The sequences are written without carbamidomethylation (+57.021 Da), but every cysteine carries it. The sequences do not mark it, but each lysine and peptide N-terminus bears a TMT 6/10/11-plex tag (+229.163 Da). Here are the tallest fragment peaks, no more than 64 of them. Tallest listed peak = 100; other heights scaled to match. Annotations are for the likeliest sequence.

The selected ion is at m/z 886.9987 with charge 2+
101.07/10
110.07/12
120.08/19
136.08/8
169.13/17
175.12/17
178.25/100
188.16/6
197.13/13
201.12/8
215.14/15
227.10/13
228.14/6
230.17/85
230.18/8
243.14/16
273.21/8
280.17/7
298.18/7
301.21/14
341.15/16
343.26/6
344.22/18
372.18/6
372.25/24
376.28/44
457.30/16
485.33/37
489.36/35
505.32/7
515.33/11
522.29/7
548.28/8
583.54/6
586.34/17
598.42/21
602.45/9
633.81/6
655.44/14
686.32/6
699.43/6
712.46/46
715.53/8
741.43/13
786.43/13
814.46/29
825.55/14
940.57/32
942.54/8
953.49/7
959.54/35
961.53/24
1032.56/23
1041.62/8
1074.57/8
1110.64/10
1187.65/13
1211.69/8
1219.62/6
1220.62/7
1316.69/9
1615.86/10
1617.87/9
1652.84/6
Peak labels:
y1 +R 175.12
y4 +NLL 515.33
y6 +PE 741.43
y8 +FA 959.54
y9 +D 1074.57
y10 +L 1187.65
y11 +E 1316.69
b1 +N 344.22
b2 +L 457.30
b3 +E 586.34
b4 +L 699.43
b5 +D 814.46
b6 +F 961.53
b7 +A 1032.56
internal-PEN 341.15
Imm-F 120.08
tag ion 230.17
Hits:
1) NLELDFAPENLLR (99%)
Chemical formula: C77[13C]4H130N19[15N]O24; Error: +8.9 ppm; Bond coverage: 9 of 12; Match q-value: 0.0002; From protein: Transporter protein (Dhaf_3729, B8FRI5)

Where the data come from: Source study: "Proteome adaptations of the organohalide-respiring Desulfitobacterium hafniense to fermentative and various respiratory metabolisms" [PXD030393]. This sample is of Desulfitobacterium hafniense DCB-2 origin. Experimental condition: strain: DCB-2; material: cells; extract: OFF-Gel peptide fraction; fraction: 01. The digesting enzyme was trypsin. MS/MS on Orbitrap Fusion Lumos, fragmentation by HCD.